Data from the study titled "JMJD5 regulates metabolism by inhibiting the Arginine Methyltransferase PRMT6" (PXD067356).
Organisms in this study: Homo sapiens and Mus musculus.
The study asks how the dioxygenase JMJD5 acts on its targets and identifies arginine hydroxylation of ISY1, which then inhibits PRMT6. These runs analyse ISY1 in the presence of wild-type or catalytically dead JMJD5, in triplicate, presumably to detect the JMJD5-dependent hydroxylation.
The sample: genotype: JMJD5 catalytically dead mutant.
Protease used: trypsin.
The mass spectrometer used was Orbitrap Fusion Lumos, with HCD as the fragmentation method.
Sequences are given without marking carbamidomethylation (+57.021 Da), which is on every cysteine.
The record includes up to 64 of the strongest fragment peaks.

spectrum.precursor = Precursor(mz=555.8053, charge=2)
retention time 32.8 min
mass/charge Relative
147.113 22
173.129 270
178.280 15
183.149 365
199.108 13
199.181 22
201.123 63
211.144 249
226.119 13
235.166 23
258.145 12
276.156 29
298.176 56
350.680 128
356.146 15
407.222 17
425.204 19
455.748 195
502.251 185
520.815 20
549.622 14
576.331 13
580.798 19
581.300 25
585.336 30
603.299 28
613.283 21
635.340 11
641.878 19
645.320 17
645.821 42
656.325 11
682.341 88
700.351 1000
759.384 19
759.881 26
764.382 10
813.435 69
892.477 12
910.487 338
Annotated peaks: 147.11 is y1 +K, 276.16 is y2 +E, 502.25 is y4 +PE, 603.30 is y5 +T, 700.35 is y6 +P, 350.68 is y6²⁺, 813.44 is y7 +L, 407.22 is y7²⁺, 910.49 is y8 +P, 455.75 is y8²⁺, 201.12 is b2 +SL, 298.18 is b3 +P, 258.15 is y2-H2O, 682.34 is y6-H2O, 892.48 is y8-H2O, 173.13 is a2, 183.15 is internal-LP-CO, 199.11 is internal-PT, 211.14 is internal-LP, 356.15 is internal-PEE, 425.20 is internal-PTPE, 635.34 is internal-PLPTPE
Best hit: SLPLPTPEEK
Assignment confidence: near certain
Elemental formula: C50H83N11O17; Calculated mass: 1109.5968 Da; Intensity explained: 90%; Bonds covered: 7 of 9; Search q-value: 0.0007; Order not fixed by the main ion series: S1-L2, P7-E8